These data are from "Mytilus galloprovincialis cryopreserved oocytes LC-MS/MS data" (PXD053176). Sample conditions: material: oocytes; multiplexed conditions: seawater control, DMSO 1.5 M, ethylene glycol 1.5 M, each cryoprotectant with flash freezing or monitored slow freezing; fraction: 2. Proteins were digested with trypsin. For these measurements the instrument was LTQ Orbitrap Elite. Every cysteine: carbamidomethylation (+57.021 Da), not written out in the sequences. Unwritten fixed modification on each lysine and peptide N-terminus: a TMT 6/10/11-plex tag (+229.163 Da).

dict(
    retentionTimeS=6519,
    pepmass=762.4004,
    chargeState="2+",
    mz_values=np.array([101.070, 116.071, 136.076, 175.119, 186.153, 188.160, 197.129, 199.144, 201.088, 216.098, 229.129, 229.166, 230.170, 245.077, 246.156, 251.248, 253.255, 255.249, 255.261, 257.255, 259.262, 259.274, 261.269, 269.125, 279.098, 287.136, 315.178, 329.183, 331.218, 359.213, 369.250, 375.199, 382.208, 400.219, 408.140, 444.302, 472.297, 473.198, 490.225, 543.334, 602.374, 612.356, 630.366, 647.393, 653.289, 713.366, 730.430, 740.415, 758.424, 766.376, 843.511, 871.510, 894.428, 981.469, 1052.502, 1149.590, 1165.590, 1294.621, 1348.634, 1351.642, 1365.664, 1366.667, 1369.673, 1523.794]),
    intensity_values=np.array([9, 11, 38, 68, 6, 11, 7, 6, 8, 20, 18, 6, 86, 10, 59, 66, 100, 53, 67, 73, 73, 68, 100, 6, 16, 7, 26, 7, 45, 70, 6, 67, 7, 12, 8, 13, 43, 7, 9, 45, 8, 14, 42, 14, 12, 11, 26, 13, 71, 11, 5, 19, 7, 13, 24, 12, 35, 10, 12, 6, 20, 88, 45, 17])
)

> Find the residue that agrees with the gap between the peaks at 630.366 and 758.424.
Observed difference: 128.058. Matching residue: glutamine (Q). Residue mass: 128.059.

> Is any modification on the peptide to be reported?
No.

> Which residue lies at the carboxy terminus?
Arginine, symbol R.

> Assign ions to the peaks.
  230.17 intact tag
  758.42 b_5
  359.21 b_1
  175.12 y_1
  375.20 y_3
  246.16 y_2
  331.22 a_1
  543.33 b_3
  472.30 b_2
  630.37 b_4
  136.08 immonium Y
  1165.59 y_10
  730.43 a_5
  1052.50 y_9
  871.51 b_6
  229.13 y_2-NH3
  1523.79 prec
  612.36 b_4-H2O
  444.30 a_2
  740.42 b_5-H2O
  981.47 y_8
  400.22 internal-LASQ
  1149.59 b_8
  653.29 y_5
  766.38 y_6
  490.23 y_4
  101.07 immonium Q
  408.14 internal-YDE
  602.37 a_4
  329.18 internal-SQI
  473.20 y_4-NH3
  894.43 y_7
  287.14 internal-ASQ
  269.13 internal-ASQ-H2O
  843.51 a_6

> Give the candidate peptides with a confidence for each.
ELASQIYDEAR
Assignment confidence: 0.99

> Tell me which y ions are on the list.
y1, y2, y3, y4, y5, y6, y7, y8, y9 and y10.

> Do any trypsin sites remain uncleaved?
Zero missed sites.

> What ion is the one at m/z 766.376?
The identity of the m/z 766.376 peak is y_6: the last 6 residues (IYDEAR), charge 1+.